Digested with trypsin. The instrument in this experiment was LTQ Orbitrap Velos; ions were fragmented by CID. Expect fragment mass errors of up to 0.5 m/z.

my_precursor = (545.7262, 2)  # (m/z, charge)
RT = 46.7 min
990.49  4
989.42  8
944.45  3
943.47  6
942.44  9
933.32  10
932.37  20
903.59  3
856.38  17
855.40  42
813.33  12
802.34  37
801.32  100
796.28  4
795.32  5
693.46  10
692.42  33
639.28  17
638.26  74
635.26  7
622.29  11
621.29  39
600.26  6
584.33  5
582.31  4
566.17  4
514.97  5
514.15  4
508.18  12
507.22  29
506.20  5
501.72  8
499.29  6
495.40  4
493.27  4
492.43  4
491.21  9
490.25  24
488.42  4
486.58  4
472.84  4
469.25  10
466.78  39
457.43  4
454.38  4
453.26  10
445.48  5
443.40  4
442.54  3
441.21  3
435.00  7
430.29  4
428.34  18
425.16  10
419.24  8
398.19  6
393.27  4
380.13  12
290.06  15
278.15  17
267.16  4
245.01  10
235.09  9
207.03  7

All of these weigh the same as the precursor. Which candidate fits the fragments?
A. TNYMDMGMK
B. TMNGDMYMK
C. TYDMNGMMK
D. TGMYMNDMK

Answer D: TGMYMNDMK. b and y ions matched in the spectrum: 5 for A, 6 for B, 6 for C and 14 for D.

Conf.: probable
Fragment matches: 278.15 [y2]; 393.27 [y3]; 507.22 [y4]; 638.26 [y5]; 801.32 [y6]; 932.37 [y7]; 466.78 [y7^2]; 989.42 [y8]; 290.06 [b3]; 453.26 [b4]; 584.33 [b5]; 813.33 [b7]; 490.25 [y4-17]; 566.17 [b5-18]; 795.32 [b7-18]; 425.16 [a4]; 491.21 [y4-17 iso1]; 508.18 [y4 iso1]; 639.28 [y5 iso1]; 802.34 [y6 iso1]; 933.32 [y7 iso1]; 990.49 [y8 iso1]